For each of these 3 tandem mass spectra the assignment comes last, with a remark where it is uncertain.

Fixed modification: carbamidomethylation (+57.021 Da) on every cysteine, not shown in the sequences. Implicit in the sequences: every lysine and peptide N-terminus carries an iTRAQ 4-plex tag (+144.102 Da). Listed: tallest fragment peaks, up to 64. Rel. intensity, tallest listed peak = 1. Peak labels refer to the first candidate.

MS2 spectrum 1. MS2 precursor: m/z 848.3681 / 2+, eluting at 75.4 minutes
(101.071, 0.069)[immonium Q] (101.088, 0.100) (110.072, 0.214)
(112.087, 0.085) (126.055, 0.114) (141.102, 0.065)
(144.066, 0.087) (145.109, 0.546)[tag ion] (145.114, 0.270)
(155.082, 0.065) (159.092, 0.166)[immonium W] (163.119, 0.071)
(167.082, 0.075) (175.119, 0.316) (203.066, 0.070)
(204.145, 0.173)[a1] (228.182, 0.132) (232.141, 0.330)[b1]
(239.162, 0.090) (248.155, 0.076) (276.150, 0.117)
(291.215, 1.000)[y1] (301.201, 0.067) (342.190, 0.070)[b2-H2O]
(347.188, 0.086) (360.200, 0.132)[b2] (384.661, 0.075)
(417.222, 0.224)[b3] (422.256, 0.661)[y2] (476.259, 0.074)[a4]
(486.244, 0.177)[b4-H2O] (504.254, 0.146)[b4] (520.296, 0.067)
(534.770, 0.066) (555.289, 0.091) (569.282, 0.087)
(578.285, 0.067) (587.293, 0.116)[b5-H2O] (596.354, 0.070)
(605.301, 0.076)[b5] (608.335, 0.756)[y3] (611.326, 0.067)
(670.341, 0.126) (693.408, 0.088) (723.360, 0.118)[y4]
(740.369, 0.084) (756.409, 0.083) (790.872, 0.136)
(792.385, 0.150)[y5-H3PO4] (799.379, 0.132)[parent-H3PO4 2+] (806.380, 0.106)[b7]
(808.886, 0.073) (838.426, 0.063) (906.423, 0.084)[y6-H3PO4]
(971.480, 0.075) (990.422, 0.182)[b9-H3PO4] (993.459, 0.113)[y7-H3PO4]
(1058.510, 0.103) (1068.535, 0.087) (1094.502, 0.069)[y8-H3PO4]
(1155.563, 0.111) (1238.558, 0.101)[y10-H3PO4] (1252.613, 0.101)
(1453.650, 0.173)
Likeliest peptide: SQGSTSNS(+79.97)DWMK
Reliability: very high, 98%
Other contenders: none found
PTMs: phosphorylation on S8; Calculated mass: 1694.7215 Da; Cleavages seen: 10 of 11; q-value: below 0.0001; Source protein: Microtubule-associated protein 1B (Map1b, P14873); Stretches of unproven order: S6-N7

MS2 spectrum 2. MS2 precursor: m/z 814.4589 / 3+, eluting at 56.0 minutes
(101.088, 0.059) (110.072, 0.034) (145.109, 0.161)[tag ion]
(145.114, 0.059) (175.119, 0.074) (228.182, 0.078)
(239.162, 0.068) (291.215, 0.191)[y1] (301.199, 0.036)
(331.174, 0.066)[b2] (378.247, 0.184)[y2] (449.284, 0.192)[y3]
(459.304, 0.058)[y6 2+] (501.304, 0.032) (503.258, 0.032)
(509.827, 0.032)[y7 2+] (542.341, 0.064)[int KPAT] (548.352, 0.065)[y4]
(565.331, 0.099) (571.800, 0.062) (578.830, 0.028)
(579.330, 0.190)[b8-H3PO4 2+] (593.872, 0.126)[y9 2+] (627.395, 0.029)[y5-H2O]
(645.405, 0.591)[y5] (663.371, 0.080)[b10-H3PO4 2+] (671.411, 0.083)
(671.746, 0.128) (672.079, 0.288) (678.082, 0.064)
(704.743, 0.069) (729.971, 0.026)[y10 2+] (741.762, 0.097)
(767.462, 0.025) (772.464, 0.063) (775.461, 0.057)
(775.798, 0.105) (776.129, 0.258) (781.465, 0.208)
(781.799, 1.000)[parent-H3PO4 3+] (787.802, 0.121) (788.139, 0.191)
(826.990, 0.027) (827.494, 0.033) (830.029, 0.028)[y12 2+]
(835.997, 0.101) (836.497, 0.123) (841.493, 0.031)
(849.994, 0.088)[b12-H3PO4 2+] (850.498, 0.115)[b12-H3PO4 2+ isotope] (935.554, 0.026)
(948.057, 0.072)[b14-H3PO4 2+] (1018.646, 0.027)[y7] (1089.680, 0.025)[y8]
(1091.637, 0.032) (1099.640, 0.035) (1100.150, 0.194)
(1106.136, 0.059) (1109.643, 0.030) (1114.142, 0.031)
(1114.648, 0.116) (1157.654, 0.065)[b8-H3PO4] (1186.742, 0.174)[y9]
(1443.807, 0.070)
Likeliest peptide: ADS(+79.97)RESLKPATKPVASK
Reliability: moderate, 75%
Other contenders: ADSRES(+79.97)LKPATKPVASK [very low, 25%]
The site of the modification is ambiguous.
Source protein: Microtubule-associated protein 1B (Map1b, P14873)

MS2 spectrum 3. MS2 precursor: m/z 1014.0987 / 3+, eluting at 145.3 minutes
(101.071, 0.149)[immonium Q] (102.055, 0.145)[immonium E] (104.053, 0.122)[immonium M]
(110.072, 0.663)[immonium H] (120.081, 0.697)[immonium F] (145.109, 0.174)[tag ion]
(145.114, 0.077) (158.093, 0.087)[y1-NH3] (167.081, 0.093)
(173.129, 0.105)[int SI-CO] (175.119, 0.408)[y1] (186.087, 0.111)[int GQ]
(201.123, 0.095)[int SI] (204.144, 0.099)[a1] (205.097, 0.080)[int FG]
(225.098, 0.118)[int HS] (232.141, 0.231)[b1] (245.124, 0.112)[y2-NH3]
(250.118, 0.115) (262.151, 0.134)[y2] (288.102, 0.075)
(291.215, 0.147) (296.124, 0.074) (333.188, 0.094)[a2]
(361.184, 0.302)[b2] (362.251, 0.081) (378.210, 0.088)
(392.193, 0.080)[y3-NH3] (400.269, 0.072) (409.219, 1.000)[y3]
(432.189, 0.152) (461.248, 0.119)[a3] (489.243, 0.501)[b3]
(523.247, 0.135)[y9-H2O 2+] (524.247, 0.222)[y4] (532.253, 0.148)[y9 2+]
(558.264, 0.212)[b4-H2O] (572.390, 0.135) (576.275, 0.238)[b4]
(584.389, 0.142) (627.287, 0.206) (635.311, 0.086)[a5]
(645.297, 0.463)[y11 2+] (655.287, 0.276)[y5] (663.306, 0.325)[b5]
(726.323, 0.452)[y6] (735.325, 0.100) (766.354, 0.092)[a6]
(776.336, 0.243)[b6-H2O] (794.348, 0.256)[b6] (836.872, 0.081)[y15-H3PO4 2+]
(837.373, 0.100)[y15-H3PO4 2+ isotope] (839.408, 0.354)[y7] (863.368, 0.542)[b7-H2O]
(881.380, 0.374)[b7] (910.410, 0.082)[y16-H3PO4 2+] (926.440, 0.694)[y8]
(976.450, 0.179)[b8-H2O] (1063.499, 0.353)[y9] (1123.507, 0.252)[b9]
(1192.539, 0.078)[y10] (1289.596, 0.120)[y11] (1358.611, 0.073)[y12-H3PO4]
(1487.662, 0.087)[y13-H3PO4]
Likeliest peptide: SEQSSMSIEFGQES(+79.97)PEHSLAMDFSR
Reliability: very high, 99%
Other contenders: none found
PTMs: phosphorylation on S14; Calculated mass: 3039.2749 Da; Cleavages seen: 19 of 24; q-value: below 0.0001; Source protein: Microtubule-associated protein 1B (Map1b, P14873); Stretches of unproven order: I8-E9, F10-S14

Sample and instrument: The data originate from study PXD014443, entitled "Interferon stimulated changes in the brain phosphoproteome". The sample was obtained from Mus musculus. Sample conditions: material: primary astrocytes; extract: singly phosphorylated peptides; fraction: 2. For digestion, trypsin was used. Spectra were acquired on Q Exactive.